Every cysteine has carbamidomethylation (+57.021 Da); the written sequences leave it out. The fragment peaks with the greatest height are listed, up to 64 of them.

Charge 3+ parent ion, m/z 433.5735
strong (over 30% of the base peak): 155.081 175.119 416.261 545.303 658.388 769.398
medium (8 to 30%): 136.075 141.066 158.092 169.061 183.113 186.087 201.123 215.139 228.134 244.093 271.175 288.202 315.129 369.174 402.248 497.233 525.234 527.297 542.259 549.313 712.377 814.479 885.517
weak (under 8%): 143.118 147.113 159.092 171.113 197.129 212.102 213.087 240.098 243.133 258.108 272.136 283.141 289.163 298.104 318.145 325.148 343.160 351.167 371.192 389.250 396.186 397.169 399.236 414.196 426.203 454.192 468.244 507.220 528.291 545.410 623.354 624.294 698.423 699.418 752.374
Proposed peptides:
* ANEVAGVIEQIR: 0.99
Matched intensity: 57% | Backbone bonds with an ion: 10 of 11 | Protein match: H-NS histon-like DNA-binding protein (Rmet_4935, Q1LDH9) | Precursor neutral mass: 1297.699 Da | Residues whose order the peaks leave open: A1-N2
Interpreted peaks: 545.303 is y4; 658.388 is y5; 175.119 is y1; 416.261 is y3; 527.297 is y4-H2O; 244.093 is int. NE; 158.092 is a2; 186.087 is b2; 288.202 is y2; 315.129 is b3; 271.175 is y2-NH3; 215.139 is int. IE-CO; 525.234 is b6-NH3; 814.479 is y7; 542.259 is b6; 885.517 is y8; 228.134 is int. VAG; 169.061 is b2-NH3; 399.236 is y3-NH3; 371.192 is int. IEQ; 258.108 is int. EQ; 298.104 is b3-NH3; 397.169 is b4-NH3; 243.133 is int. IE; 414.196 is b4; 343.160 is int. NEV; 240.098 is int. EQ-H2O; 171.113 is int. VA; 143.118 is int. VA-CO; 396.186 is b4-H2O; 325.148 is int. NEV-H2O; 624.294 is b7-NH3

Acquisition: In terms of species, the sample is from Cupriavidus metallidurans CH34. Sample conditions: medium: Tris-buffered mineral salt medium with sodium gluconate. Digestion was done with trypsin. The fragmentation method was HCD, and the measurements were made on Orbitrap Exploris 480.